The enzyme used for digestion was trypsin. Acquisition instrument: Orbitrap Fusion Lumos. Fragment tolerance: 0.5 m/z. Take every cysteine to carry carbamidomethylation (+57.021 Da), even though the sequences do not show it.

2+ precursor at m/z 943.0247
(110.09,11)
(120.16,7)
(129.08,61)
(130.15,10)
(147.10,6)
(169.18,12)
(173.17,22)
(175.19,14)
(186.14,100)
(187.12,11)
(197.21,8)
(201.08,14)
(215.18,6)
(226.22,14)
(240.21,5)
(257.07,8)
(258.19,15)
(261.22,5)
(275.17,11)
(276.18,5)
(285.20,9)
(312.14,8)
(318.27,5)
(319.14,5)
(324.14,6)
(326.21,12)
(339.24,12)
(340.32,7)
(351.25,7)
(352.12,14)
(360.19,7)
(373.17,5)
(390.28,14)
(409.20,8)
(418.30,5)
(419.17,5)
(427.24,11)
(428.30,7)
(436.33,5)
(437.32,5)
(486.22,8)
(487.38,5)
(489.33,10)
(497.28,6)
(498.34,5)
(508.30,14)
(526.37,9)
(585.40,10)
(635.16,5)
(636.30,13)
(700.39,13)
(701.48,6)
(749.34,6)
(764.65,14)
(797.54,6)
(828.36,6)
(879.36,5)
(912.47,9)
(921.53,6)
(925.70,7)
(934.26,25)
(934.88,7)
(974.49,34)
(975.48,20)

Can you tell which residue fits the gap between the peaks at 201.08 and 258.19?
Observed difference: 57.11. Matching residue: glycine (G). Residue mass: 57.02.

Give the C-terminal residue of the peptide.
The residue is lysine (K).

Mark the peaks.
147.10: y1, 275.17: y2, 390.28: y3, 489.33: y4, 636.30: y5, 749.34: y6, 974.49: y8, 201.08: b2, 258.19: b3, 129.08: y1-H2O, 257.07: y2-H2O, 373.17: y3-NH3, 240.21: b3-H2O, 173.17: a2, 934.26: precursor-H2O²⁺, 120.16: imm F, 975.48: y8 isotope

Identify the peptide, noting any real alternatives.
TVGKPVETVPQIFVDQK (high)

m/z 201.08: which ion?
Ion b2 is the peak at m/z 201.08: the first 2 residues (TV), charge 1+.